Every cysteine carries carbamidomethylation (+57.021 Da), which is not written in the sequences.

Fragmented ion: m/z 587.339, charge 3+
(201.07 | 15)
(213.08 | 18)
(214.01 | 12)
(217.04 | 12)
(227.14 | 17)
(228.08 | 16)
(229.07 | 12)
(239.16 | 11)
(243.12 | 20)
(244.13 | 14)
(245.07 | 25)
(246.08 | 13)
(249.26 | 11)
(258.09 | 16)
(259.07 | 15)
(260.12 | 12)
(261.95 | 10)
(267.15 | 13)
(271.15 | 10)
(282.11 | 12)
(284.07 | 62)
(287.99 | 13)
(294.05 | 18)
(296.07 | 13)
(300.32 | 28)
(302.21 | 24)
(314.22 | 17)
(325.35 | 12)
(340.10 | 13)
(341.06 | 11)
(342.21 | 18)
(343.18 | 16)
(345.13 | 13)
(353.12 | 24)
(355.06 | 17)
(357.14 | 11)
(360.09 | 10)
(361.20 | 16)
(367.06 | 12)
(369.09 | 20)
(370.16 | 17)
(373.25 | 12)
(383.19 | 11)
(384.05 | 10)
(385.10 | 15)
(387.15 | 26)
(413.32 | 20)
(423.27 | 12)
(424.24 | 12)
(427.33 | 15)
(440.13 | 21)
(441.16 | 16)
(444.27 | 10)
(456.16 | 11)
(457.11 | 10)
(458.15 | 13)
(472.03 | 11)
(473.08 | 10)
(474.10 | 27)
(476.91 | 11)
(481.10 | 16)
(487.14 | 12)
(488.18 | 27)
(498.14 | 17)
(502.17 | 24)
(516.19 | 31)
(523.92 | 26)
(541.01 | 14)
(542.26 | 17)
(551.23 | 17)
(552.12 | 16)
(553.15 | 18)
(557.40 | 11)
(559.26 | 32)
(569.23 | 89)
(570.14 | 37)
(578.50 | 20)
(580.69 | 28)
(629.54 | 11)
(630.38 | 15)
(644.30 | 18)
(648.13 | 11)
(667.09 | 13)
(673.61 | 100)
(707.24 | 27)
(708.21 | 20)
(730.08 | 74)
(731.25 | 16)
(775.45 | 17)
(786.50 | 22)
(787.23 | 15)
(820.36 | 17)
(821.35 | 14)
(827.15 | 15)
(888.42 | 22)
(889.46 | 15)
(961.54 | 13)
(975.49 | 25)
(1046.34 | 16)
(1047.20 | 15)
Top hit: STLLSVLASLMKPQSGK
Confidence: 99%
Formula: C77H138N20O24S; Cleavages seen: 9 of 16; Measured neutral mass: 1758.995 Da; Residues whose order the peaks leave open: S1-T2, V6-L7, L10-M11, P13-K17
Ion assignments: 284.07 b3-H2O; 488.18 y9++; 502.17 b5; 516.19 y5; 523.92 y10++; 559.26 b11++; 644.30 y6; 673.61 y13++; 730.08 y14++; 786.50 y15++; 888.42 y8; 889.46 y8 isotope; 975.49 y9

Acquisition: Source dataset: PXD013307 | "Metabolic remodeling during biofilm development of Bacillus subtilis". The sample was sourced from Bacillus subtilis subsp. subtilis NCIB 3610 = ATCC 6051 = DSM 10. Conditions of this sample: strain: NCIB 3610; material: pellicle biofilm cells; time: 32 h. Enzymatic digestion was performed using trypsin. The experiment used HCD for fragmentation. MS2 resolution: low (0.5 m/z tolerance).